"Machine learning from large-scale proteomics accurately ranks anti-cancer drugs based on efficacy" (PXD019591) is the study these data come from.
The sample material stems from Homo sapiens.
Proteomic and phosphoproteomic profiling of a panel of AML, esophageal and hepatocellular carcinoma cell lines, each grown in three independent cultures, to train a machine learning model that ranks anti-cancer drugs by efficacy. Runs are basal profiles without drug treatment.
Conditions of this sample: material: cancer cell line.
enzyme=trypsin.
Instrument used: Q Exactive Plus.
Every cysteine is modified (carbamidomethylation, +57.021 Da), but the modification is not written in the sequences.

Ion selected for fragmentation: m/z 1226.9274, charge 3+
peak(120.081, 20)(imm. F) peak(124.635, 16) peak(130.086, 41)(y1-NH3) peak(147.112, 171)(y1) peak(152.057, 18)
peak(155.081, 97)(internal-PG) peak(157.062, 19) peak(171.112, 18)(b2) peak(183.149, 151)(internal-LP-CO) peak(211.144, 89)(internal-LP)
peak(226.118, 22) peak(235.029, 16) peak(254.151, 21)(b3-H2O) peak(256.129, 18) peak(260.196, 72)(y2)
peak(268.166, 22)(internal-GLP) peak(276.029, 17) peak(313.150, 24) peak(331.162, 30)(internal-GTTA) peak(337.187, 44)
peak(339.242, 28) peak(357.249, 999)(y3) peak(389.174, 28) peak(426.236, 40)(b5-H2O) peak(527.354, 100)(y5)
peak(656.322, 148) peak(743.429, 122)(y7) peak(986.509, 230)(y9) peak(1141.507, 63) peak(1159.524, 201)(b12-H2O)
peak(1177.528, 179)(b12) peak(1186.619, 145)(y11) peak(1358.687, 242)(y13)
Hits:
1. LGTTAGQMCSGLPGLSSVDINNFGDSINESEGIPLK - 90%
Calculated mass: 3677.7553 Da
Precursor mass error: +1.4 ppm
Intensity explained: 87%
Precursor neutral mass: 3677.760 Da